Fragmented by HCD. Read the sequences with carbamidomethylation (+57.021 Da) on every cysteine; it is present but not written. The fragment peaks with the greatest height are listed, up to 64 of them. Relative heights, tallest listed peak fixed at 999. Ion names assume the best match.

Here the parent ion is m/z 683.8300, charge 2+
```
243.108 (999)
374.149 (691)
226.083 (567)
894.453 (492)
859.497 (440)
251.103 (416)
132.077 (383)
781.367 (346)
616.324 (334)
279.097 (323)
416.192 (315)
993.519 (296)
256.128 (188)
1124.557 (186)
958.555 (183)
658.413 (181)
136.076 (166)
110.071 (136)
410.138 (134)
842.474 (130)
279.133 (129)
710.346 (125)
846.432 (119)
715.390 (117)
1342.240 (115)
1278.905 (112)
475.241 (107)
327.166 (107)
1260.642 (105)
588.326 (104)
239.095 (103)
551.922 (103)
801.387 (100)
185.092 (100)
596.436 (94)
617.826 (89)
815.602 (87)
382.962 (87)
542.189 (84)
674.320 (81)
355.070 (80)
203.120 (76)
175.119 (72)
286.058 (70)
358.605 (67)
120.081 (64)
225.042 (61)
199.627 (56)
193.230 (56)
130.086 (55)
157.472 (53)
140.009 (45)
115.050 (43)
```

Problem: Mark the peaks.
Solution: {"110.071": "immonium H", "120.081": "immonium F", "136.076": "immonium Y", "226.083": "b2-NH3", "243.108": "b2", "279.133": "y2", "374.149": "b3", "416.192": "y3", "781.367": "y6", "894.453": "y7", "993.519": "y8", "1124.557": "y9"}

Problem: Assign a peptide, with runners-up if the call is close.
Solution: NQMVIAFFHPY
Probability: 90%

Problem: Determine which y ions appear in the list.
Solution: y2, y3, y6, y7, y8 and y9.